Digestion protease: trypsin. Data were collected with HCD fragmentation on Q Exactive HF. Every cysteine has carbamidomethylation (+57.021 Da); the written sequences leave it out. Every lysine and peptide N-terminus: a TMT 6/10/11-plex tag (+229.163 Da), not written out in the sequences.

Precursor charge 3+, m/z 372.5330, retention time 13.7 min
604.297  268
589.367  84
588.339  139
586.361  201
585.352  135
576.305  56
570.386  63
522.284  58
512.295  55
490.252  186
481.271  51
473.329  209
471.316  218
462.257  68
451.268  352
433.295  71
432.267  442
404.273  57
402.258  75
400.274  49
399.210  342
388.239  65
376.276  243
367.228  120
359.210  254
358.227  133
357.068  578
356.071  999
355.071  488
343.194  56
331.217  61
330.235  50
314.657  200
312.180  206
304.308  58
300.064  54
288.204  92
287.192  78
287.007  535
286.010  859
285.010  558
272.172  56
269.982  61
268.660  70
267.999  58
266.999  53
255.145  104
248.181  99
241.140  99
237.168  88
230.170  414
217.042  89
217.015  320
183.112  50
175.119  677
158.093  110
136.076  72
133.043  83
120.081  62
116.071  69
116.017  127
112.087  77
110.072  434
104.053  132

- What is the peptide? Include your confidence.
  EMNLSHR
Reliability: near certain, 99%

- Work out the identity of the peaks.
  immonium M 104.053, immonium H 110.072, immonium R-NH3 112.087, y1-NH3 158.093, y1 175.119, whole tag 230.170, y2 312.180, a1 331.217, b1 359.210, y3 399.210, a2 462.257, b2 490.252, y4 512.295, a3 576.305, b3 604.297

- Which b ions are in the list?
  b1, b2 and b3.

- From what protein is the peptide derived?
  DEAH-box helicase 37 (Dhx37, A0ABK0LZ73), residues 383 to 389.